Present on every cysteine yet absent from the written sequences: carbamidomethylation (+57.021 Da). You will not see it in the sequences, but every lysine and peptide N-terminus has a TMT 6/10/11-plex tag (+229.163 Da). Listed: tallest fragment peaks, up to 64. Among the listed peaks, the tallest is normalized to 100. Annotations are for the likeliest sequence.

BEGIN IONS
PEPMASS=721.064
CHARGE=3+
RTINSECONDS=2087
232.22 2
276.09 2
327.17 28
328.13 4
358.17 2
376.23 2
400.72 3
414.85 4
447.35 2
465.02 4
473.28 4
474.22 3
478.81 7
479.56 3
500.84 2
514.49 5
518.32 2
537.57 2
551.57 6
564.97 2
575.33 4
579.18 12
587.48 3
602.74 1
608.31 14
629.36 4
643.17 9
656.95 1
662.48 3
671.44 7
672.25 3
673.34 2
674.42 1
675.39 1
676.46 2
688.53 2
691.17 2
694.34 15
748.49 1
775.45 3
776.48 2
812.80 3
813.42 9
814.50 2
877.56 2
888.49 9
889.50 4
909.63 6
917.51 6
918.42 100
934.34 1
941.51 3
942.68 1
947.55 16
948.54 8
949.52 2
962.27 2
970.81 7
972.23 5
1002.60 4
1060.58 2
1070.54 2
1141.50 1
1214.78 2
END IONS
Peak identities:
473.28 → y4
587.48 → b1
414.85 → b3^2
478.81 → b4^2
514.49 → b5^2
579.18 → b6^2
643.17 → b7^2
671.44 → b8^2
662.48 → b8-H2O^2
Assignment: KQLQAEQGM[+15.9949]AELQGR (fairly high, 90%)
PTMs: oxidation on M9
Chemical formula: C85[13C]8H159N25[15N]2O29S
Monoisotopic mass: 2160.1727 Da
Bond coverage: 8 of 14
Protein: Dynein light chain (PECAL_1P30270, A0A8J2S909)
Observed mass: 2160.170 Da
Residues the ladder does not order: Q2-L3, M9-E11, L12-R15

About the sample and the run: The sample is from Pelagomonas calceolata. Proteins were cut into peptides with trypsin. Run on LTQ Orbitrap Velos, fragmented with CID. The fragment scans are low resolution (about ±0.5 m/z).